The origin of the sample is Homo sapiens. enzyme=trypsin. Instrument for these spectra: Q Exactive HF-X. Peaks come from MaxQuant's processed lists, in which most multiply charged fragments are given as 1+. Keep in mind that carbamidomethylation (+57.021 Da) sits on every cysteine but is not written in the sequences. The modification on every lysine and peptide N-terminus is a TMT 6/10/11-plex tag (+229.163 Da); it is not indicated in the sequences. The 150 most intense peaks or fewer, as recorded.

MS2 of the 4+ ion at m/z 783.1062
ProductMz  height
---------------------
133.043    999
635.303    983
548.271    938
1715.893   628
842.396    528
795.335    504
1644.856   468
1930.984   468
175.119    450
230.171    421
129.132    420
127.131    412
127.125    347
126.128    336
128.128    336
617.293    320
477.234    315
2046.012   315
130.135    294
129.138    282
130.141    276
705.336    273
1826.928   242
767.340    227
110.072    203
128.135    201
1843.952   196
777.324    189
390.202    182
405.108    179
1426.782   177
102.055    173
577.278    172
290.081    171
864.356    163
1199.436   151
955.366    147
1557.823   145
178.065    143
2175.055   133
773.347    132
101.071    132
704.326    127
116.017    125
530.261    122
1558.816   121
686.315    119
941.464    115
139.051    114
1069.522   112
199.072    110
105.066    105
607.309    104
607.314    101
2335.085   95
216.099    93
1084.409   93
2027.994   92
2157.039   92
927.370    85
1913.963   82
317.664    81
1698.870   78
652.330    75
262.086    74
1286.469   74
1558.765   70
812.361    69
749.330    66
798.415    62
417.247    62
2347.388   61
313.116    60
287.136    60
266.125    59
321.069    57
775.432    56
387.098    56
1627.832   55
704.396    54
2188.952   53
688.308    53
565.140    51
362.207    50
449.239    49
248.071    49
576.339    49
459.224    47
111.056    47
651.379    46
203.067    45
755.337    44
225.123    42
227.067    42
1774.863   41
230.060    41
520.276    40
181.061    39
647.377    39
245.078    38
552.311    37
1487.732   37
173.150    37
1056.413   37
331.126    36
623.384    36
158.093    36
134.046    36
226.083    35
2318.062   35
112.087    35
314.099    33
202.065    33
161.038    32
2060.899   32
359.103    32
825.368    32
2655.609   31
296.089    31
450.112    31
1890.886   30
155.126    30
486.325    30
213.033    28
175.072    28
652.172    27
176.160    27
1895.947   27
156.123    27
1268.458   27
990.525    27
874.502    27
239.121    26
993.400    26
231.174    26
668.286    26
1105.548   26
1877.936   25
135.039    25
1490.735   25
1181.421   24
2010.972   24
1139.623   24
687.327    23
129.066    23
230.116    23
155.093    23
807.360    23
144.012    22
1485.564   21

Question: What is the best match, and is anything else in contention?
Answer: CSASCCEDSQASMKQVHQCIER
Confidence: 0.99

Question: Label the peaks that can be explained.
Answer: imm Q (101.071), imm E (102.055), imm H (110.072), imm R-NH3 (112.087), tag reporter (126.128), tag reporter (127.125), tag reporter (127.131), tag reporter (128.128), tag reporter (128.135), tag reporter (129.132), tag reporter (129.138), tag reporter (130.135), tag reporter (130.141), imm C(cam) (133.043), imm C(cam) iso1 (134.046), y1-NH3 (158.093), int DS-CO (175.072), y1 (175.119), int DS (203.067), int SQ (216.099), int ED-H2O (227.067), int SC-H2O (230.060), tag ion (230.171), tag ion iso1 (231.174), int ED (245.078), int SC (248.071), int CE-CO (262.086), int HQ (266.125), y2-NH3 (287.136), int CE (290.081), int DSQ-H2O (313.116), int CC (321.069), int DSQ (331.126), a1 (362.207), int CED-H2O (387.098), b1 (390.202), int CED (405.108), y3 (417.247), a2 (449.239), int CCE (450.112), b2-H2O (459.224), b2 (477.234), int KQ (486.325), a3 (520.276), b3-H2O (530.261), b3 (548.271), int CCED (565.140), int SMK (576.339), y4 (577.278), a4 (607.309), b4-H2O (617.293), b4 (635.303), int ASMK (647.377), y5-NH3 (688.308), int SMKQ (704.396), y5 (705.336), a5 (767.340), b5-H2O (777.324), b5 (795.335), y6-NH3 (825.368), y6 (842.396), a6 (927.370), y7 (941.464), b6 (955.366), a7 (1056.413), y8 (1069.522), b7 (1084.409), b8-H2O (1181.421), b8 (1199.436), b9-H2O (1268.458), b9 (1286.469), y9 (1426.782), b11 (1485.564), y10 (1557.823), y10 iso1 (1558.816), y11-NH3 (1627.832), y11 (1644.856), y12-NH3 (1698.870), y12 (1715.893), y13-NH3 (1826.928), y13 (1843.952), y14-NH3 (1913.963), y14 (1930.984), y15-H2O (2027.994), y15 (2046.012), b14 (2060.899), y16-H2O (2157.039), y16 (2175.055), b15 (2188.952), y17-NH3 (2318.062), y17 (2335.085)

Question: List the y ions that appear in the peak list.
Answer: y1, y3, y4, y5, y6, y7, y8, y9, y10, y11, y12, y13, y14, y15, y16 and y17.

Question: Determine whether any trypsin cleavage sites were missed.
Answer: The number of missed sites is 1: after K14.

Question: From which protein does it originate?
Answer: Protein FAM136A (FAM136A, Q96C01), residues 35 to 56.